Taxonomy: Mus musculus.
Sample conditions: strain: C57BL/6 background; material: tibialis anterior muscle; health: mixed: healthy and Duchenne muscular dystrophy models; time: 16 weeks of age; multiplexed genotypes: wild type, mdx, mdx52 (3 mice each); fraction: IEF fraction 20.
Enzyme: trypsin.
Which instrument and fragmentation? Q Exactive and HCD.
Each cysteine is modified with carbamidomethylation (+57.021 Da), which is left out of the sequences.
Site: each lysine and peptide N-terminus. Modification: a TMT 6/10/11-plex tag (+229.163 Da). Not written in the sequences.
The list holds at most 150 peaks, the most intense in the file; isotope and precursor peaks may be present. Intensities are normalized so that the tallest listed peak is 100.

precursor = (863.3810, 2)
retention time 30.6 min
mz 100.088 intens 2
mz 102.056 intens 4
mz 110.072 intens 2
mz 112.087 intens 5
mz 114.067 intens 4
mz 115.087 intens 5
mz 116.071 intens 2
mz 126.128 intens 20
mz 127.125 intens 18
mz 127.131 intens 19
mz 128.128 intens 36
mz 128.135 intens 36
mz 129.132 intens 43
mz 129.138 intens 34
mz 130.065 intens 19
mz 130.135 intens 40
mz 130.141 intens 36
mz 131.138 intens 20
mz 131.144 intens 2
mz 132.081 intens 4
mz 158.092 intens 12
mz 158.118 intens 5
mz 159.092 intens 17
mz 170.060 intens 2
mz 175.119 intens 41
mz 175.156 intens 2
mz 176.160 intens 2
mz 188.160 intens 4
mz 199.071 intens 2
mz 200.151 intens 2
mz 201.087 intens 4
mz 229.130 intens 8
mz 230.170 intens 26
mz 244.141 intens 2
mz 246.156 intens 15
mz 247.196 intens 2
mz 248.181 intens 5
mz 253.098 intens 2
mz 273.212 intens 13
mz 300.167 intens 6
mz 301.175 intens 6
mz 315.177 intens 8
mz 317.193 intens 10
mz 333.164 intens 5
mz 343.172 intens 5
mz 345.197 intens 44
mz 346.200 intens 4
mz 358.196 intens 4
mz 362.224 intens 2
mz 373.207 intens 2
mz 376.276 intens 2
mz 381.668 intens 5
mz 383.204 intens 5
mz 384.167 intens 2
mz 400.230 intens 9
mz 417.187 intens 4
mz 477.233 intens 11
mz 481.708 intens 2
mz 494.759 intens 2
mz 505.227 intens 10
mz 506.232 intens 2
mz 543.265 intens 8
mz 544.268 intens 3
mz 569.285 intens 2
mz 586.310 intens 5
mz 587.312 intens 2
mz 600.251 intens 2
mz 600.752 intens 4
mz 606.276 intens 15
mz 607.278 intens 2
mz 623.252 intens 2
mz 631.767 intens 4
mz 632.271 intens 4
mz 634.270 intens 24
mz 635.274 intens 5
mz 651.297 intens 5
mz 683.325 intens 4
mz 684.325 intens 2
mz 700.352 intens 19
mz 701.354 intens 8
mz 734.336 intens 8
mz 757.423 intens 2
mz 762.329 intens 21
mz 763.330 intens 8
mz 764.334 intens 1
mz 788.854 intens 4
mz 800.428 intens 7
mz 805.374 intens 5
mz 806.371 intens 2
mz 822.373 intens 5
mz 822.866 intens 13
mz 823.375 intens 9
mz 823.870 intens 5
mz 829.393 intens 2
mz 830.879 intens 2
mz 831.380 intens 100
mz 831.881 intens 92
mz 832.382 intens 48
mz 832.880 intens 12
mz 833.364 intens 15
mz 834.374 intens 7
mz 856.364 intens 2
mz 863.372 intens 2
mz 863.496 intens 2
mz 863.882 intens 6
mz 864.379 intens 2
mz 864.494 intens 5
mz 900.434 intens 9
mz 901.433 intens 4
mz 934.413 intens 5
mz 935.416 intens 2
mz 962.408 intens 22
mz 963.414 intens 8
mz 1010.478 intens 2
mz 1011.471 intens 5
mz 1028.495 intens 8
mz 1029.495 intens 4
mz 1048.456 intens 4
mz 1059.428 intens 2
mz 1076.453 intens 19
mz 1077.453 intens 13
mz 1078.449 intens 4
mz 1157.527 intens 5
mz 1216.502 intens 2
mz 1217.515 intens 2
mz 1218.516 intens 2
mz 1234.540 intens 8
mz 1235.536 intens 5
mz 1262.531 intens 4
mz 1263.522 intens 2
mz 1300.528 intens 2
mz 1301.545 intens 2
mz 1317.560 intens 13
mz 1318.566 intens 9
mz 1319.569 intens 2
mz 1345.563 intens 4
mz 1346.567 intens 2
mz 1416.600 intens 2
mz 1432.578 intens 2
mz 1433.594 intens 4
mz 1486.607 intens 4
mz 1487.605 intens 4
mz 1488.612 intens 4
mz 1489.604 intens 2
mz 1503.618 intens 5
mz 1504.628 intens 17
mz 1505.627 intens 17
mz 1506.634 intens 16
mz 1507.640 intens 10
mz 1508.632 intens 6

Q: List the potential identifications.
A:
1. DCEQAENWM(ox)AAR, probability 99%

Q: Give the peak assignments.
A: 102.056 (imm. E); 112.087 (imm. R-NH3); 126.128 (reporter ion); 127.125 (reporter ion); 127.131 (reporter ion); 128.128 (reporter ion); 128.135 (reporter ion); 129.132 (reporter ion); 129.138 (reporter ion); 130.135 (reporter ion); 130.141 (reporter ion); 131.138 (reporter ion); 131.144 (reporter ion); 158.092 (y1-NH3); 159.092 (imm. W); 175.119 (y1); 229.130 (y2-NH3); 230.170 (intact tag); 246.156 (y2); 300.167 (y3-NH3); 317.193 (y3); 345.197 (b1); 346.200 (b1 isotope); 400.230 (y4-CH4SO); 477.233 (a2); 505.227 (b2); 506.232 (b2 isotope); 586.310 (y5-CH4SO); 587.312 (y5-CH4SO isotope); 606.276 (a3); 607.278 (a3 isotope); 634.270 (b3); 635.274 (b3 isotope); 700.352 (y6-CH4SO); 701.354 (y6-CH4SO isotope); 734.336 (a4); 762.329 (b4); 763.330 (b4 isotope); 764.334 (b4 2nd isotope); 805.374 (a5); 806.371 (a5 isotope); 829.393 (y7-CH4SO); 831.380 (prec-CH4SO^2+); 831.881 (prec-CH4SO^2+ isotope); 832.382 (prec-CH4SO^2+ 2nd isotope); 832.880 (prec-CH4SO^2+ 3rd isotope); 833.364 (b5); 834.374 (b5 isotope); 900.434 (y8-CH4SO); 901.433 (y8-CH4SO isotope); 934.413 (a6); 935.416 (a6 isotope); 962.408 (b6); 963.414 (b6 isotope); 1028.495 (y9-CH4SO); 1029.495 (y9-CH4SO isotope); 1048.456 (a7); 1059.428 (b7-NH3); 1076.453 (b7); 1077.453 (b7 isotope); 1078.449 (b7 2nd isotope); 1157.527 (y10-CH4SO); 1234.540 (a8); 1235.536 (a8 isotope); 1262.531 (b8); 1317.560 (y11-CH4SO); 1318.566 (y11-CH4SO isotope); 1319.569 (y11-CH4SO 2nd isotope); 1345.563 (b9-CH4SO); 1346.567 (b9-CH4SO isotope); 1416.600 (b10-CH4SO)

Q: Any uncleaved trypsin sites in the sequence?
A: It has none.

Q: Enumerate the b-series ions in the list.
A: b1, b2, b3, b4, b5, b6, b7 and b8.